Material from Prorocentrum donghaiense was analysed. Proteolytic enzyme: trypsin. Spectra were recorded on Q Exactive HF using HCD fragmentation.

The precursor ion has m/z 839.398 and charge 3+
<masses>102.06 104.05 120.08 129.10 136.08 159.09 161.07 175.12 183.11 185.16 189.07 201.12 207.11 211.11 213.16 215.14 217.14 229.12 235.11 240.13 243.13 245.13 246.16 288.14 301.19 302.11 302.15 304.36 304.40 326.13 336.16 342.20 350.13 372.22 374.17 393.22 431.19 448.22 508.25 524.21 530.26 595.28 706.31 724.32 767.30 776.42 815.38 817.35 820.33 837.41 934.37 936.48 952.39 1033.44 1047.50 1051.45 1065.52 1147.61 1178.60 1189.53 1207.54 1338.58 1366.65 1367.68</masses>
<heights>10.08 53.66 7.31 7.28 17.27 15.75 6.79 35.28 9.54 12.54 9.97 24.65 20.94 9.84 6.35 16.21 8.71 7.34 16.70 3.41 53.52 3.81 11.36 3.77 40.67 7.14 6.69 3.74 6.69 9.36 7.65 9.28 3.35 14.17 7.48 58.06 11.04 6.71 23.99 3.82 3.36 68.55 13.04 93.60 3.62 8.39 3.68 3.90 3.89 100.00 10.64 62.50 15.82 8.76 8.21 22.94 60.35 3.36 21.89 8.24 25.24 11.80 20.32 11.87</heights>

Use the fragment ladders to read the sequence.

For the precursor at m/z 839.398 in charge state 3+, the neutral mass is 2515.172 Da.

Here is the y series, read from the C-terminus and starting from water plus a proton (19.018):
y1 175.12: +156.10 = R
y2 246.16: +71.04 = A
y3 393.22: +147.06 = F
y4 508.25: +115.03 = D
y5 595.28: +87.03 = S
y6 724.32: +129.04 = E
y7 837.41: +113.09 = L/I
y8 936.48: +99.07 = V
y9 1065.52: +129.04 = E
y10 1178.60: +113.08 = L/I
y12 1366.65: +188.05 = a gap consistent with G + M
Step from the final y ion to the whole peptide (MH+): 1149.53 = an open gap

From a start of one proton (1.007), the b ions read from the N-terminal end:
b2 235.11: +234.10 = a gap consistent with A + Y, or F + S, or H + P
b3 336.16: +101.05 = T
b5 524.21: +188.05 = a gap consistent with G + M
b? 767.30: +243.09 = a gap consistent with D + Q, or E + N, or G + W
b? 952.39: +185.09 = a gap consistent with A + N, or G + Q
b? 1051.45: +99.06 = V
b? 1207.54: +156.09 = a gap consistent with R, or G + V
b? 1338.58: +131.04 = M

Across the two ladders, b 1051.45 to the complement of y 1366.65: 99.09 = V
Across the two ladders, b 1207.54 to the complement of y 1366.65: 57.00 = G

That gives [234.10 Da]T[188.05 Da][243.09 Da][185.09 Da]VVGMLEVLESDFAR; these steps do not settle the rest. Leu and Ile weigh the same, so both are written L.

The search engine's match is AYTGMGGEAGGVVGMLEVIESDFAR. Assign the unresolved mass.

Gap 234.10 -> AY (234.100)
Gap 188.05 -> GM (188.062)
Gap 243.09 -> GGE (243.086)
Gap 185.09 -> AGG (185.080)
The whole peptide comes to 2515.172 Da, against 2515.172 measured.

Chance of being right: 0.99
Annotated peaks: 102.06 is E immonium; 104.05 is M immonium; 120.08 is F immonium; 136.08 is Y immonium; 161.07 is int. GM-CO; 175.12 is y1; 185.16 is int. VI-CO; 189.07 is int. GM; 207.11 is a2; 213.16 is int. VI; 215.14 is int. LE-CO; 217.14 is int. ML-CO; 235.11 is b2; 243.13 is int. LE; 245.13 is int. ML; 246.16 is y2; 288.14 is int. VGM; 302.15 is int. GML; 336.16 is b3; 342.20 is int. LEV; 350.13 is int. SDF; 374.17 is int. MLE; 393.22 is y3; 431.19 is int. GMLE; 508.25 is y4; 524.21 is b5; 595.28 is y5; 706.31 is y6-H2O; 724.32 is y6; 767.30 is b8; 820.33 is b9-H2O; 837.41 is y7; 934.37 is b11-H2O; 936.48 is y8; 952.39 is b11; 1033.44 is b12-H2O; 1047.50 is y9-H2O; 1051.45 is b12; 1065.52 is y9; 1178.60 is y10; 1189.53 is b14-H2O; 1207.54 is b14; 1338.58 is b15; 1366.65 is y12